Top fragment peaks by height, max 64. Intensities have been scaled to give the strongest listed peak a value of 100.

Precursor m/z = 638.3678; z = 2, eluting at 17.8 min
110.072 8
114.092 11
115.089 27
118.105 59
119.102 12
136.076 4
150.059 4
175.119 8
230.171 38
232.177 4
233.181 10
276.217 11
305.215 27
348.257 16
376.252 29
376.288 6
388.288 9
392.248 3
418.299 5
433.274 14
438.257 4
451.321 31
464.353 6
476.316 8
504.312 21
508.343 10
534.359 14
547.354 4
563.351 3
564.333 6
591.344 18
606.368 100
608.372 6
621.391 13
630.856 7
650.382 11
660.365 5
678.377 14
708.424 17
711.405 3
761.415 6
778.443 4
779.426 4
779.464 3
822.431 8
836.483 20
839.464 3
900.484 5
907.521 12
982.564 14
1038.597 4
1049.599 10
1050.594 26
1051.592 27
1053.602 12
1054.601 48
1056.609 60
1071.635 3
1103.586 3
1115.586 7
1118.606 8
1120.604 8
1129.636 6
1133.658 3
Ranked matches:
1. [TMTpro]-AGASSM[Oxidation]K[TMTpro], 0.99
Mods: a TMTpro tag on the N-terminus, oxidation on M6 and a TMTpro tag on K7 | Precursor mass error: +4.8 ppm | Cleavages seen: 6 of 6 | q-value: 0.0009 | Species: Mus musculus | Measured neutral mass: 1274.721 Da
Identified fragments:
305.215	whole tag
348.257	a1
376.252	b1
433.274	b2
451.321	y1
476.316	a3
504.312	b3
534.359	y2-CH4SO
563.351	a4
591.344	b4
606.368	p-CH4SO 2+
621.391	y3-CH4SO
650.382	a5
660.365	b5-H2O
678.377	b5
708.424	y4-CH4SO
761.415	b6-CH4SO
779.464	y5-CH4SO
836.483	y6-CH4SO
900.484	y6

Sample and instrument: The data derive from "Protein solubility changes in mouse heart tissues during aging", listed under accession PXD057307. Source species: Mus musculus. enzyme=trypsin. Note that the data were acquired on Q Exactive HF with HCD fragmentation.